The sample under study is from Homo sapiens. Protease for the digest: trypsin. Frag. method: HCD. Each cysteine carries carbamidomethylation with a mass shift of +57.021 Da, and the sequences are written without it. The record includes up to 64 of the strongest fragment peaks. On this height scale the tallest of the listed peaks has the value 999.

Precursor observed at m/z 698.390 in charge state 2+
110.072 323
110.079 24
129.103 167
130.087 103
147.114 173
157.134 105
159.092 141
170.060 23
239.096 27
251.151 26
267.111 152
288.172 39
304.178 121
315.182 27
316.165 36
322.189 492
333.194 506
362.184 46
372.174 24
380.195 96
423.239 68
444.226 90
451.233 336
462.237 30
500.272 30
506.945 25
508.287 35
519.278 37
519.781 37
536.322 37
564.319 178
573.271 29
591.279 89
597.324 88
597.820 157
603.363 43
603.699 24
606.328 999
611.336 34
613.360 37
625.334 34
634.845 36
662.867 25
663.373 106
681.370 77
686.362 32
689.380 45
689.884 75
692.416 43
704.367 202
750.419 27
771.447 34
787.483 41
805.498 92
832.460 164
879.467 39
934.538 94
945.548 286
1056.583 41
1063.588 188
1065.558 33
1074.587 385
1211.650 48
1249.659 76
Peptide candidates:
#1 ALHELKLEEWK | 0.99
Modifications: none | Monoisotopic mass: 1394.7558 Da | Bond coverage: 10 of 10 | Protein: Complex I assembly factor TIMMDC1, mitochondrial (TIMMDC1, Q9NPL8) | Neutral mass: 1394.765 Da
Peak assignments: {"606.328": "y9++", "333.194": "y2", "322.189": "b3", "1074.587": "y8", "451.233": "b4", "110.072": "immonium H", "945.548": "y7", "704.367": "y5", "1063.588": "b9", "564.319": "b5", "147.114": "y1", "129.103": "y1-H2O", "832.460": "y6", "597.820": "y9-NH3++", "267.111": "int HE", "159.092": "immonium W", "304.178": "b3-H2O", "157.134": "a2", "130.087": "y1-NH3", "380.195": "int LHE", "934.538": "b8", "805.498": "b7", "444.226": "y3-H2O", "591.279": "y4", "597.324": "y9-H2O++", "1249.659": "b10", "689.884": "prec-NH3++", "423.239": "a4", "1211.650": "y9", "362.184": "int LHE-H2O", "689.380": "prec-H2O++", "692.416": "b6", "1056.583": "y8-H2O", "787.483": "b7-H2O", "536.322": "a5", "316.165": "y2-NH3", "508.287": "int HELK", "625.334": "b10++", "686.362": "y5-H2O", "500.272": "int KLEE", "462.237": "y3", "573.271": "y4-H2O", "315.182": "y2-H2O", "251.151": "int LH", "662.867": "y10++"}